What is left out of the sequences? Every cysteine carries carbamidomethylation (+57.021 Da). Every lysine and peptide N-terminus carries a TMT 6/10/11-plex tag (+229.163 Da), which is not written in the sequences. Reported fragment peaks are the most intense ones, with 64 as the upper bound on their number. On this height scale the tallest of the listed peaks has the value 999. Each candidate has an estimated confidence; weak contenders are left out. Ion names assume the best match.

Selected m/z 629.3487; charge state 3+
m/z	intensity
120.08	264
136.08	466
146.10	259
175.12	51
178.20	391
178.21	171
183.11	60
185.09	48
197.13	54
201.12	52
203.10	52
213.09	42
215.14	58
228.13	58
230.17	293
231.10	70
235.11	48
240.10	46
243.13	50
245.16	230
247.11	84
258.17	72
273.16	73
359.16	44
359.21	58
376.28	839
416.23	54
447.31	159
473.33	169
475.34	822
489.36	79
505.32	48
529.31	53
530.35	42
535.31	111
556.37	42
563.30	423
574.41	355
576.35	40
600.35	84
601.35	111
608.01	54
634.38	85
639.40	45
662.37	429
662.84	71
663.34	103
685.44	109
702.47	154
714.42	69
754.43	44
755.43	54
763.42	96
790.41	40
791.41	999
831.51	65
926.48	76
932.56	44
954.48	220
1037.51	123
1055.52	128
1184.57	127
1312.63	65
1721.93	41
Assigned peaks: y1 376.28, y2 475.34, y3 574.41, y4 702.47, y5 831.51, y6 932.56, b1 359.21, b2 416.23, b3 563.30, b4 662.37, b5 791.41, b6 954.48, b7 1055.52, b8 1184.57, b9 1312.63, y4-NH3 685.44, b7-H2O 1037.51, a3 535.31, a4 634.38, a5 763.42, a6 926.48, int TE-CO 203.10, int TE-H2O 213.09, int QV 228.13, int TE 231.10, int TEQ 359.16, immonium F 120.08, immonium Y 136.08, whole tag 230.17
Call: EGFVEYTEQVVK
Confidence: 99%
Modified residues: only the fixed ones | Precursor mass error: +0.2 ppm | Intensity explained: 68% | Neutral mass: 1885.024 Da | Residues whose order the peaks leave open: none

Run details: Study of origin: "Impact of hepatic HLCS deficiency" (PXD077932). Biological source: Mus musculus. Recorded for this sample: run type: fraction series; material: liver; genotype: Hlcs floxed; time: 24 h fasted; tmt mix: eGFP-injected control and iCre-injected Hlcs liver knockout; fraction: 14. Cleaved with trypsin. Recorded with HCD fragmentation (instrument: Orbitrap Fusion Lumos).